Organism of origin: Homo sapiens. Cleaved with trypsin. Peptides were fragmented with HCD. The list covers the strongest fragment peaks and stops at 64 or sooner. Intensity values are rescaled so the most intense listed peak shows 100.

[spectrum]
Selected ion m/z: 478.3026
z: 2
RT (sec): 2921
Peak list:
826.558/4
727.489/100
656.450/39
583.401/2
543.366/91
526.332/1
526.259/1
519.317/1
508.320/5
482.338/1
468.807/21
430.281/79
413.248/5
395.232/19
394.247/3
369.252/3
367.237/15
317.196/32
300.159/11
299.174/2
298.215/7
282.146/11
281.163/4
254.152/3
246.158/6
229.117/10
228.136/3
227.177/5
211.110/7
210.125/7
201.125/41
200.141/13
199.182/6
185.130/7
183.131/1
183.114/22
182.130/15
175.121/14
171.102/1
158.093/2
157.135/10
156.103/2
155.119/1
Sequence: Q[Deamidated]VALLLAAR (more likely than not); else QVALLLAAR via the M+1 peak (less likely)
A deamidated peptide is hard to tell from a heavier isotope of the unmodified one.
Source protein: Tigger transposable element-derived protein 3 (TIGD3, Q6B0B8)
Protein's organism: Homo sapiens
Interpreted peaks (top candidate): internal AL-28 = 157.135, y1-17 = 158.093, y1 = 175.121, internal AL = 185.130, internal LL-28 = 199.182, a2 = 201.125, b2-18 = 211.110, internal LL = 227.177, b2 = 229.117, y2 = 246.158, b3-18 = 282.146, internal ALL = 298.215, b3 = 300.159, y3 = 317.196, internal LLAA = 369.252, b4-18 = 395.232, b4 = 413.248, y4 = 430.281, b5-18 = 508.320, b5 = 526.332, y5 = 543.366, y6 = 656.450, y7 = 727.489, y8 = 826.558